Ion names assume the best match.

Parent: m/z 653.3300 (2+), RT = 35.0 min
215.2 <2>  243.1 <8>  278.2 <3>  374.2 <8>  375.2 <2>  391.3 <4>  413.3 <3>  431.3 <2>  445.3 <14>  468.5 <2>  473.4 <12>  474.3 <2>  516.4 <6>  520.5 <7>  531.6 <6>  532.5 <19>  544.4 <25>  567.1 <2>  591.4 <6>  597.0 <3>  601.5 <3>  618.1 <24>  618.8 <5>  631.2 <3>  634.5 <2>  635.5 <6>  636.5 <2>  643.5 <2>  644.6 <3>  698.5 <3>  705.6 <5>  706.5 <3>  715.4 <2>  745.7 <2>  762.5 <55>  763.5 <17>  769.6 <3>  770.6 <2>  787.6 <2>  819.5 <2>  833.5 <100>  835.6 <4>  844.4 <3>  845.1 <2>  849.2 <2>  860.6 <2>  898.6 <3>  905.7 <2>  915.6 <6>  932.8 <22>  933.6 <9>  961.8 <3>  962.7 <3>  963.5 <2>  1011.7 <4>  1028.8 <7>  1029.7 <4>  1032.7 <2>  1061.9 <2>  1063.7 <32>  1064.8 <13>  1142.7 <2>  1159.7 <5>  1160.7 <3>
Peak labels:
278.2  y2 +MK
391.3  y3 +I
520.5  y4 +E
591.4  y5 +A
705.6  y6 +N
762.5  y7 +G
833.5  y8 +A
932.8  y9 +V
1063.7  y10 +M
532.5  y10^2
597.0  y11^2 +E
374.2  b3 +LEM
473.4  b4 +V
544.4  b5 +A
601.5  b6 +G
715.4  b7 +N
1028.8  b10 +AEI
1159.7  b11 +M
698.5  b7-NH3
769.6  b8-NH3
898.6  b9-NH3
1011.7  b10-NH3
1142.7  b11-NH3
445.3  a4
516.4  a5
644.6  prec-H2O^2
375.2  b3+i
474.3  b4+i
763.5  y7+i
770.6  b8-NH3+i
933.6  y9+i
1029.7  b10+i
1064.8  y10+i
1160.7  b11+i
Potential peptides: {"LEMVAGNAEIMK": "99%"}
PTMs: none
Theoretical neutral mass: 1304.6468 Da
Matched intensity: 79%

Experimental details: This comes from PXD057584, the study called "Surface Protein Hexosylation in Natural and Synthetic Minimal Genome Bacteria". Species listed for the study: Mycoplasmoides genitalium G37 and Mycoplasma mycoides subsp. capri str. GM12. Sample conditions: strain: JCVI-Syn3A; material: membrane-enriched cell fraction; genotype: synthetic minimal genome; medium: SP4 medium with 3 mg/mL maltose; time: stationary phase; extract: trypsin/Lys-C digest, C18 cleanup. Digested with trypsin. Tandem mass spectra were obtained on LTQ Orbitrap Velos Pro. Fragment m/z values are accurate only to about 0.5.